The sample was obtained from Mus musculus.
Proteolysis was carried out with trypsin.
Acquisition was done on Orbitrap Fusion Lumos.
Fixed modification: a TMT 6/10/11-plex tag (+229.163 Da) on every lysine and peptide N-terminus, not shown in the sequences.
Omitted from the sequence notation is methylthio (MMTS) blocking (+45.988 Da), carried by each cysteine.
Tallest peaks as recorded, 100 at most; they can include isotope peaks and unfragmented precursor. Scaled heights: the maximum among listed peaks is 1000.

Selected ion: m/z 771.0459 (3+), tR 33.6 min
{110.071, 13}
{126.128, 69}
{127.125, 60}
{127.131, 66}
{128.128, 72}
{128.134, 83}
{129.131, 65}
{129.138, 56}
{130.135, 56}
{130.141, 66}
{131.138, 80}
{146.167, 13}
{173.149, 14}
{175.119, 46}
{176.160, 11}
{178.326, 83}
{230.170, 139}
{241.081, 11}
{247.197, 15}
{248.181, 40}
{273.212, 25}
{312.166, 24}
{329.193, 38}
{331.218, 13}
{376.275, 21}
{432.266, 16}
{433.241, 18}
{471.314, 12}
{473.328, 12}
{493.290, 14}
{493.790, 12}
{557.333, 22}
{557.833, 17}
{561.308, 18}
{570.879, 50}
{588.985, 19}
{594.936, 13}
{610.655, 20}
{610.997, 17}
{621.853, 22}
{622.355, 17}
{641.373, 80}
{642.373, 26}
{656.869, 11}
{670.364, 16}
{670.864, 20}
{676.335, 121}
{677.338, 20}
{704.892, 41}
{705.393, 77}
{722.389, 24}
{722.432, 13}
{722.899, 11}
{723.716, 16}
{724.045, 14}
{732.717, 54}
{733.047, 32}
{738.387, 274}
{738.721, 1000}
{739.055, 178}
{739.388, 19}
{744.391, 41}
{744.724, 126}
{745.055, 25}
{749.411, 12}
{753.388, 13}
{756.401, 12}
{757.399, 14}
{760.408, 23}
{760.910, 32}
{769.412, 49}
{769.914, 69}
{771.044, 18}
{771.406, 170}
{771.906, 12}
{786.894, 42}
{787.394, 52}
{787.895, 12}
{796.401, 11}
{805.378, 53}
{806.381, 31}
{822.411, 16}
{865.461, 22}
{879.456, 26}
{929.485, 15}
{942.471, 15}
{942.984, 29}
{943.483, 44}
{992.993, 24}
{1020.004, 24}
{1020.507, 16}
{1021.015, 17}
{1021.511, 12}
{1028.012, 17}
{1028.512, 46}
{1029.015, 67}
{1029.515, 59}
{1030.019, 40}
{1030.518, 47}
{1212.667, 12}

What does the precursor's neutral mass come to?
Computed: 2310.116 Da. Method: (m/z − 1.00728) × 3.

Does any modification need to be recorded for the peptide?
Yes. The peptide carries the following: phosphorylation on S7.

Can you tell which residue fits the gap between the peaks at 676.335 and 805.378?
The spacing of 129.043 matches glutamate (E), whose residue mass is 129.043.

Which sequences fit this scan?
1) TTEDEPS[Phospho]EKDALQPGR	confident, 99%

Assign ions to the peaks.
738.387 [precursor-H3PO4³⁺] | 230.170 [cleaved tag] | 676.335 [b4] | 128.134 [reporter] | 131.138 [reporter] | 641.373 [y6] | 128.128 [reporter] | 769.914 [y12-H3PO4²⁺ iso1] | 126.128 [reporter] | 127.131 [reporter] | 130.141 [reporter] | 129.131 [reporter] | 127.125 [reporter] | 130.135 [reporter] | 129.138 [reporter] | 805.378 [b5] | 787.394 [b10-H3PO4²⁺ iso1] | 769.412 [y12-H3PO4²⁺] | 175.119 [y1] | 943.483 [b13-H3PO4²⁺ iso1] | 786.894 [b10-H3PO4²⁺] | 704.892 [y11-H3PO4²⁺] | 329.193 [y3] | 806.381 [b5 iso1] | 942.984 [b13-H3PO4²⁺] | 642.373 [y6 iso1] | 312.166 [y3-NH3] | 557.333 [y8²⁺] | 621.853 [y9²⁺] | 677.338 [b4 iso1] | 561.308 [b3] | 771.044 [precursor³⁺] | 622.355 [y9²⁺ iso1] | 557.833 [y8²⁺ iso1] | 432.266 [b2] | 822.411 [b11-H3PO4²⁺] | 331.218 [b1] | 756.401 [y7] | 787.895 [b10-H3PO4²⁺ iso2]